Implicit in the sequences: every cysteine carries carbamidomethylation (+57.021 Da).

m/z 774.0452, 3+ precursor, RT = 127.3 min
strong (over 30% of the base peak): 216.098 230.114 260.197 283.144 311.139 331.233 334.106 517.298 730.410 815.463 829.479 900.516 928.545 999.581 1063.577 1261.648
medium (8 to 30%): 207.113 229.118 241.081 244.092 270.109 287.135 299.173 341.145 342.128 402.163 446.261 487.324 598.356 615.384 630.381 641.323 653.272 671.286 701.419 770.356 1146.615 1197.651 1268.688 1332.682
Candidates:
1. YFMTQVEETQYAVDQNLLK [secure, 99%]
Chemical formula: C104H158N24O34S
Calculated mass: 2319.1093 Da
Bonds covered: 10 of 18
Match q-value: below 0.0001
Organism: Dicentrarchus labrax
Precursor neutral mass: 2319.114 Da
Annotated peaks:
* 229.118 = internal VE
* 230.114 = internal TQ
* 244.092 = internal DQ
* 260.197 = y2+
* 283.144 = a2+
* 311.139 = b2+
* 487.324 = y4+
* 598.356 = y5-NH3+
* 615.384 = y5+
* 653.272 = b5-H2O+
* 671.286 = b5+
* 730.410 = y6+
* 770.356 = b6+
* 829.479 = y7+
* 900.516 = y8+
* 1063.577 = y9+
Further peaks fit a co-eluting peptide: TNADM(ox)ALNALADALK, charge 2, m/z 774.39; its peaks: b2+ 216.098, b3+ 287.135, y3+ 331.233, b4+ 402.163, y4+ 446.261, y5+ 517.298, y6+ 630.381, y7+ 701.419, y8+ 815.463, y9+ 928.545, y10+ 999.581, y11+ 1146.615, y12+ 1261.648, y13+ 1332.682

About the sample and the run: This one is from Dicentrarchus labrax. Experimental condition: material: liver; time: 85 days of feeding. The proteins underwent trypsin digestion. Tandem mass spectra were obtained on Q Exactive.